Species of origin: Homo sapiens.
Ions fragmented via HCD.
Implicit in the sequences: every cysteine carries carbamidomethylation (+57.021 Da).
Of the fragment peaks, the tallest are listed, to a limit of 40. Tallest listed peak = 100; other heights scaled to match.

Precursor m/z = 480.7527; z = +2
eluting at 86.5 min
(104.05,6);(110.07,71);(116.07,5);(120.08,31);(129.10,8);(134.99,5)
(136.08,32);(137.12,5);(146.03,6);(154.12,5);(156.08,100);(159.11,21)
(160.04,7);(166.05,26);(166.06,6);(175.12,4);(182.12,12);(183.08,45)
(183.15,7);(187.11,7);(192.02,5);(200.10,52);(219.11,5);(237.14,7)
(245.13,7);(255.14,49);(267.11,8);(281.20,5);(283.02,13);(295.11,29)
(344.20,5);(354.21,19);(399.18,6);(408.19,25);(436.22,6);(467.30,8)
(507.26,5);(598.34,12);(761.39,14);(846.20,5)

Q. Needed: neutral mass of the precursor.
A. A neutral mass of 959.491 Da follows from (m/z − 1.00728) × 2.

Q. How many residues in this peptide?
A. Residue count: 8.

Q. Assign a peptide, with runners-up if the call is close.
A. AQYMLVVH
Match confidence: confident, 99%

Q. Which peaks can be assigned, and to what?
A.
104.05,immonium M
110.07,immonium H
136.08,immonium Y
156.08,y1
183.08,b2-NH3
200.10,b2
237.14,y2-H2O
245.13,int(ML)
255.14,y2
267.11,int(YM-CO)
295.11,int(YM)
344.20,int(MLV)
354.21,y3
408.19,int(YML)
467.30,y4
507.26,int(YMLV)
598.34,y5